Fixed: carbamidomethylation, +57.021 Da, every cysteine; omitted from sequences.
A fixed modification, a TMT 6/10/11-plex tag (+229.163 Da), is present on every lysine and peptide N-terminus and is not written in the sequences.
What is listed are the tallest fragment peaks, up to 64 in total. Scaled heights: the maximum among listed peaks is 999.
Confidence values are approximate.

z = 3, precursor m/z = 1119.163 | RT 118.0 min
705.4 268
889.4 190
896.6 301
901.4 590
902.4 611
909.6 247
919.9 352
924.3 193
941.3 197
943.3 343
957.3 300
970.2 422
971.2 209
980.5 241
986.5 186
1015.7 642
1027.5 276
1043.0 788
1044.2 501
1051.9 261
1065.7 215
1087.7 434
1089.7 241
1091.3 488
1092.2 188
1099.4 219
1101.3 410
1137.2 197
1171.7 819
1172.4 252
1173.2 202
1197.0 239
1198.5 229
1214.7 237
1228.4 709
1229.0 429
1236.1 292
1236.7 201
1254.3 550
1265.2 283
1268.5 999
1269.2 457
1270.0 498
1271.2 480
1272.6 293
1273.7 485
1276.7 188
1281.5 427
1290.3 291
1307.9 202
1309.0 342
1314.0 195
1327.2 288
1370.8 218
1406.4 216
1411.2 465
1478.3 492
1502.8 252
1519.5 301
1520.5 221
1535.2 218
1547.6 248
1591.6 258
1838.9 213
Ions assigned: 705.4 = y5; 901.4 = y7 +PV; 1271.2 = y10 +QEL; 970.2 = y16^2; 1051.9 = y17^2 +Y; 1269.2 = y21^2; 1535.2 = y26^2; 1254.3 = b10; 1043.0 = b17^2; 1171.7 = b19^2 +QE; 1228.4 = b20^2 +L; 1276.7 = b21^2 +P; 1406.4 = b23^2 +VC; 1591.6 = b26^2 +QEL
Ranked matches:
1) GDGSCLCFAGYTGPHCDQELPVCQELR (confidence 90%)
Mods: only the fixed ones | Monoisotopic mass: 3354.4729 Da | Explained intensity: 28% | Bond coverage: 11 of 26 | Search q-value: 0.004 | Observed mass: 3354.467 Da | Residues whose order the peaks leave open: D2-L6, C7-G10, T12-D17, Q18-E19, Q24-L26

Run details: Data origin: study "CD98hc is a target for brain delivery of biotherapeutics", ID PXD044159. This one is from Homo sapiens. The peptides come from proteins digested with trypsin. Fragment spectra were generated by CID and measured on Orbitrap Fusion. Low-resolution MS/MS; allow 0.5 m/z on fragment masses.